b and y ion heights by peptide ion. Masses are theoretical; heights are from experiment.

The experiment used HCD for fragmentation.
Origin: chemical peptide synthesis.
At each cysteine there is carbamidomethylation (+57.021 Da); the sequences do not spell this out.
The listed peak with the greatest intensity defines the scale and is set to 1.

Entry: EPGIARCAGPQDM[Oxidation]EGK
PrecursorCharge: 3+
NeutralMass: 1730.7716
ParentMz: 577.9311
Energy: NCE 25
m/z  Relative intensity  assignment
204.134  0.03  y2
410.679  0.39  y7++
439.190  0.14  y8++
474.708  0.02  y9++
480.212  0.03  y4
554.724  0.02  y10++
595.239  0.11  y5
632.774  0.23  y11++
668.293  1.00  y12++
723.298  0.06  y6
724.835  0.02  y13++
753.345  0.27  y14++
820.351  0.22  y7
877.372  0.16  y8
948.409  0.02  y9
//

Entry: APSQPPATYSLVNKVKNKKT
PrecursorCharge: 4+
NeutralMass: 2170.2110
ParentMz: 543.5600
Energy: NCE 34
m/z  Relative intensity  assignment
120.066  0.15  y1
169.097  0.25  b2
248.160  0.31  y2
256.129  0.06  b3
359.235  0.02  y6++
376.255  0.08  y3
384.188  0.55  b4
391.256  0.03  y10+++
420.266  0.12  y11+++
423.282  0.06  y7++
474.621  0.06  y12+++
480.303  0.19  y8++
481.241  0.57  b5
490.298  0.10  y4
529.838  0.48  y9++
564.333  0.06  y15+++
578.293  0.09  b6
586.380  0.34  y10++
596.684  0.29  y16+++
618.393  0.16  y5
629.896  1.00  y11++
649.330  0.46  b7
711.427  0.42  y12++
717.462  0.15  y6
750.378  0.35  b8
761.951  0.23  y13++
797.470  0.08  y14++
845.557  0.06  y7
845.996  0.07  y15++
894.523  0.12  y16++
913.441  0.04  b9
959.600  0.15  y8
1058.668  0.06  y9
1258.784  0.02  y11
//

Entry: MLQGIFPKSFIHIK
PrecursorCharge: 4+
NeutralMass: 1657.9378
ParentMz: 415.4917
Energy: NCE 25
m/z  Relative intensity  assignment
147.113  0.14  y1
199.132  0.03  y3++
245.132  0.26  b2
260.197  0.13  y2
323.868  0.06  y8+++
372.724  0.08  y6++
372.890  0.10  y9+++
397.256  0.12  y3
429.592  0.10  y11+++
430.212  0.08  b4
436.771  0.08  y7++
472.278  0.10  y12+++
485.298  1.00  y8++
509.973  0.21  y13+++
543.296  0.03  b5
558.832  0.82  y9++
615.374  0.06  y10++
643.885  0.97  y11++
657.408  0.08  y5
707.914  0.34  y12++
744.440  0.39  y6
872.535  0.04  y7
969.588  0.14  y8
1002.544  0.03  b9
//

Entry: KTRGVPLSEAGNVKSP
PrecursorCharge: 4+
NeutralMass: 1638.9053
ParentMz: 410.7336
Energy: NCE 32
m/z  Relative intensity  assignment
116.071  0.77  y1
203.103  0.36  y2
215.637  0.02  y4++
271.674  0.19  b5++
272.658  0.06  y5++
320.200  0.49  b6++
331.198  0.45  y3
376.742  0.75  b7++
386.251  0.04  b3
420.259  0.59  b8++
430.266  0.17  y4
484.780  1.00  b9++
520.298  0.17  b10++
542.341  0.36  b5
544.309  0.13  y5
548.809  0.13  b11++
601.330  0.17  y6
605.831  0.08  b12++
639.394  0.06  b6
672.367  0.08  y7
752.478  0.19  b7
839.510  0.08  b8
968.552  0.02  b9
//

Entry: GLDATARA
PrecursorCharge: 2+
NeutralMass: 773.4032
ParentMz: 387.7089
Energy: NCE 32
m/z  Relative intensity  assignment
171.113  0.24  b2
246.156  0.05  y2
286.140  0.12  b3
317.193  0.09  y3
357.177  0.01  b4
418.241  0.38  y4
489.278  0.50  y5
604.305  1.00  y6
//

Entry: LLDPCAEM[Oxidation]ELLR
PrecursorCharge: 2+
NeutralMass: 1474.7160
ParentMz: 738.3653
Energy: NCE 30
m/z  Relative intensity  assignment
175.119  0.05  y1
227.175  0.11  b2
288.203  0.03  y2
342.202  0.13  b3
401.287  0.02  y3
519.241  0.08  y8++
530.330  0.02  y4
567.768  1.00  y9++
625.281  0.18  y10++
677.365  0.04  y5
806.408  0.10  y6
877.445  0.16  y7
1037.475  0.10  y8
1134.528  0.33  y9
1249.555  0.15  y10
//

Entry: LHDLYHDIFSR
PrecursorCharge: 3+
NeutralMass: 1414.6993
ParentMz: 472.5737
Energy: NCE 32
m/z  Relative intensity  assignment
175.119  0.13  y1
251.150  0.48  b2
262.151  0.09  y2
366.177  0.29  b3
387.698  0.57  y6++
390.195  0.05  b6++
409.219  0.49  y3
447.709  0.26  b7++
469.230  0.23  y7++
479.261  0.11  b4
522.303  0.63  y4
525.772  0.10  y8++
583.285  0.45  y9++
637.330  1.00  y5
642.325  0.13  b5
651.815  0.22  y10++
774.389  0.31  y6
894.410  0.02  b7
937.453  0.14  y7
1050.537  0.07  y8
1165.564  0.04  y9
//

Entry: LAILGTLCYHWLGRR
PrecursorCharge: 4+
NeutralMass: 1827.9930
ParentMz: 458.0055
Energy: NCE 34
m/z  Relative intensity  assignment
175.119  0.16  y1
185.128  0.28  b2
298.213  0.06  b3
344.206  0.02  y5++
383.191  0.02  y8+++
388.242  0.02  y3
412.736  0.07  y6++
420.885  0.02  y9+++
494.267  0.14  y7++
501.326  0.02  y4
574.283  0.42  y8++
630.825  0.32  y9++
681.348  0.17  y10++
687.405  0.04  y5
709.859  1.00  y11++
766.401  0.53  y12++
//

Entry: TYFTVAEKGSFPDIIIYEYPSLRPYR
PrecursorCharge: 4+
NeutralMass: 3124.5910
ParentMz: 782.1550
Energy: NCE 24
m/z  Relative intensity  assignment
175.119  0.02  y1
265.118  0.51  b2
412.187  0.12  b3
444.756  0.02  y7++
513.234  0.08  b4
526.288  0.12  y8++
590.809  0.18  y9++
612.303  0.06  b5
632.340  0.31  y15+++
672.341  0.80  y10++
681.363  0.06  y16+++
683.340  0.02  b6
722.343  0.10  b13++
728.883  0.92  y11++
729.381  0.82  y18+++
772.079  0.08  y19+++
778.885  0.14  b14++
785.425  0.55  y12++
812.383  0.02  b7
815.093  0.06  y20+++
835.427  0.06  b15++
838.772  0.37  y21+++
841.967  0.16  y13++
871.795  0.20  y22+++
899.480  0.14  y14++
905.478  0.41  y23+++
940.477  0.02  b8
948.007  0.33  y15++
954.501  1.00  y24+++
1021.541  0.04  y16++
1084.531  0.06  b10
1093.568  0.12  y18++
1157.615  0.04  y19++
1231.599  0.14  b11
1443.679  0.04  b13
1556.763  0.02  b14
//

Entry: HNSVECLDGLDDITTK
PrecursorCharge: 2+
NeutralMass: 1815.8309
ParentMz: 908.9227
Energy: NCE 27
m/z  Relative intensity  assignment
147.113  0.15  y1
248.160  0.29  y2
252.109  1.00  b2
339.141  0.18  b3
349.208  0.48  y3
438.210  0.25  b4
462.292  0.29  y4
563.253  0.07  b10++
567.252  0.29  b5
577.319  0.25  y5
678.280  0.05  b12++
692.346  0.14  y6
727.283  0.13  b6
785.346  0.07  b14++
840.367  0.35  b7
862.452  0.59  y8
955.394  0.48  b8
977.479  0.34  y9
1012.415  0.08  b9
1090.563  0.17  y10
1125.499  0.15  b10
1240.526  0.21  b11
1250.593  0.31  y11
1355.553  0.35  b12
1379.636  0.42  y12
1468.637  0.24  b13
1478.704  0.16  y13
1565.736  0.62  y14
1569.685  0.12  b14
1670.733  0.07  b15
1679.779  0.29  y15
//

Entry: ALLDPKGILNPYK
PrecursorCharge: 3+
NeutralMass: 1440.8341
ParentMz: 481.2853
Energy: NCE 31
m/z  Relative intensity  assignment
147.113  0.07  y1
185.128  0.21  b2
298.213  0.01  b3
310.176  0.03  y2
407.229  0.21  y3
413.239  0.02  b4
466.782  0.15  y8++
515.308  1.00  y9++
521.272  0.08  y4
572.822  0.06  y10++
629.364  0.13  y11++
634.356  0.10  y5
685.906  0.04  y12++
747.440  0.03  y6
804.461  0.53  y7
808.493  0.02  b8
932.556  0.10  y8
1029.609  0.08  y9
1144.636  0.01  y10
//

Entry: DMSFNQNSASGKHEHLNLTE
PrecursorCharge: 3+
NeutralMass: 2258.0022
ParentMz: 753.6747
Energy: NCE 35
m/z  Relative intensity  assignment
148.060  0.58  y1
247.075  1.00  b2
249.108  0.73  y2
334.107  0.48  b3
362.192  0.08  y3
476.235  0.08  y4
481.175  0.02  b4
589.302  0.05  y10++
632.818  0.02  y11++
711.852  0.05  y13++
726.378  0.18  y6
768.874  0.10  y14++
832.903  0.05  y15++
855.421  0.05  y7
889.924  0.18  y16++
949.416  0.02  b17++
963.459  0.05  y17++
992.480  0.12  y8
1006.975  0.15  y18++
1177.596  0.05  y10
1264.628  0.08  y11
1335.665  0.02  y12
//

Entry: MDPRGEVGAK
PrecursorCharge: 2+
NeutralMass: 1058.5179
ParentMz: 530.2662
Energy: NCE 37
m/z  Relative intensity  assignment
147.113  0.18  y1
218.150  0.05  y2
247.075  0.01  b2
275.171  0.05  y3
374.240  0.04  y4
407.233  1.00  y8++
560.304  0.02  y6
813.458  0.03  y8
842.383  0.02  b8
//

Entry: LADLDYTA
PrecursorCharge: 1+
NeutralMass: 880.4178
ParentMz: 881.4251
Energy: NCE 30
m/z  Relative intensity  assignment
185.128  0.19  b2
191.103  0.10  y2
300.155  1.00  b3
354.166  0.04  y3
413.239  0.09  b4
528.266  0.31  b5
691.330  0.06  b6
792.377  0.03  b7
//